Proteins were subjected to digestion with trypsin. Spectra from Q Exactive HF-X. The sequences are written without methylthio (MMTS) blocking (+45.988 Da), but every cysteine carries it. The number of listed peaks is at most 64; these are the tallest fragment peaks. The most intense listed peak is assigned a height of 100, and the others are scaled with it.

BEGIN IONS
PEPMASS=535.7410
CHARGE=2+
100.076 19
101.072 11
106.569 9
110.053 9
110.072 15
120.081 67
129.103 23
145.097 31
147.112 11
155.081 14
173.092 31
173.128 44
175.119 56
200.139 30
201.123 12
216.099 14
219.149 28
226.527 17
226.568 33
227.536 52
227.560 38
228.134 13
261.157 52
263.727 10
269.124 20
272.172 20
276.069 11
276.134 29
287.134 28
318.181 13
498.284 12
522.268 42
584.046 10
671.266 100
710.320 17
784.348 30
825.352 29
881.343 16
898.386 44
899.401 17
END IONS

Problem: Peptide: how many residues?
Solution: 9 residues in total.

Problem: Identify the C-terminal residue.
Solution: R = arginine.

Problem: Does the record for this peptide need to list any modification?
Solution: No modifications to list.

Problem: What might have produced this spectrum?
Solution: ATNLCFAER [99%]

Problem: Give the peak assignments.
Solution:
y1 +R 175.119
y4 +FAE 522.268
y5 +C 671.266
y6 +L 784.348
y7 +N 898.386
b2 +AT 173.092
b3 +N 287.134
b2-H2O 155.081
b3-H2O 269.124
a2 145.097
int. NL-CO 200.139
int. TN 216.099
int. NL 228.134
immonium F 120.081

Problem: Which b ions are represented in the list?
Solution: b2 and b3.

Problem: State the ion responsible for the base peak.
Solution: What appears at m/z 671.266 is y5, namely the last 5 residues (CFAER), charge 1+.